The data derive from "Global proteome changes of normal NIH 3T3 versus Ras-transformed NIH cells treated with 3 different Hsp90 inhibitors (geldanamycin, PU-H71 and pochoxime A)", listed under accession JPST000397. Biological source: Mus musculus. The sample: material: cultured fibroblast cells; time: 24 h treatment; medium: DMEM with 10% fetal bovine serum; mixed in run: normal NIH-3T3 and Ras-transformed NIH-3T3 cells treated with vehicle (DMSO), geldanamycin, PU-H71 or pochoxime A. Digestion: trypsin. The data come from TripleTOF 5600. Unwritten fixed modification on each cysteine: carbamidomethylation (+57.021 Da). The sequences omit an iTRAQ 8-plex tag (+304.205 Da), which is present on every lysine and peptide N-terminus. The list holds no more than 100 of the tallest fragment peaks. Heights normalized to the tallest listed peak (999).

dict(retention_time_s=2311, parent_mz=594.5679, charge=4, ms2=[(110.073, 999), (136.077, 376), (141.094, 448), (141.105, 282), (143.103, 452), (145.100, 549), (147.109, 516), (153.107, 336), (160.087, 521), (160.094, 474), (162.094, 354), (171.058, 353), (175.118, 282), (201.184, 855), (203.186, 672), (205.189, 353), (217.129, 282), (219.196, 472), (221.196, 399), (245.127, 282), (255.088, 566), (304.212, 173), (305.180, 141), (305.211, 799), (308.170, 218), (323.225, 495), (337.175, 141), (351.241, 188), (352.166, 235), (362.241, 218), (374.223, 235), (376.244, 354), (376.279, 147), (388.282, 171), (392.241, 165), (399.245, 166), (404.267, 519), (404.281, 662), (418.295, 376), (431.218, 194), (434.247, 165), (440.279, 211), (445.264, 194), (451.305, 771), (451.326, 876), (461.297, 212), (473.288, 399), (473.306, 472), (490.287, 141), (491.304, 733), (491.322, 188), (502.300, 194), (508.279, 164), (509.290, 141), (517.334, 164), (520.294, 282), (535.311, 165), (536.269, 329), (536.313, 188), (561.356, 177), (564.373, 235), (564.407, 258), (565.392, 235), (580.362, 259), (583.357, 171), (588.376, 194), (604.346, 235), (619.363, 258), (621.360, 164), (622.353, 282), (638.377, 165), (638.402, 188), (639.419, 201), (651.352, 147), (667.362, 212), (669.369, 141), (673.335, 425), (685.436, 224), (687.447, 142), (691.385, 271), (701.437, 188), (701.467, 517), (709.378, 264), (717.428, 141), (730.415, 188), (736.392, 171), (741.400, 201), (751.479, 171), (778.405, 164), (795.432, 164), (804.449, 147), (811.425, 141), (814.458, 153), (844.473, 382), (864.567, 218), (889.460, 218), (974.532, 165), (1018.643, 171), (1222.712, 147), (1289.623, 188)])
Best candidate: VSMSSQNDGFFAVHLK - 99%
PTMs: only the fixed ones
Elemental formula: C92[13C]14H167N27[15N]2O30S
Calculated monoisotopic mass: 2374.2565 Da
Matched intensity: 26%
Protein match: Unconventional myosin-Ib (Myo1b, P46735)
Species: Mus musculus
Order not fixed by the main ion series: S5-N7, F11-V13
What each peak is:
  110.07 immonium H
  305.21 cleaved tag
  308.17 int(AVH)
  351.24 y3++
  352.17 int(GFF)
  376.28 a1
  404.28 b1
  451.33 y1
  473.31 b2-H2O
  491.30 b2
  564.41 y2
  583.36 y7++
  604.35 b3-H2O
  622.35 b3
  669.37 y9++
  691.39 b4-H2O
  701.47 y3
  709.38 b4
  778.41 b5-H2O
  1018.64 y6
  1222.71 y8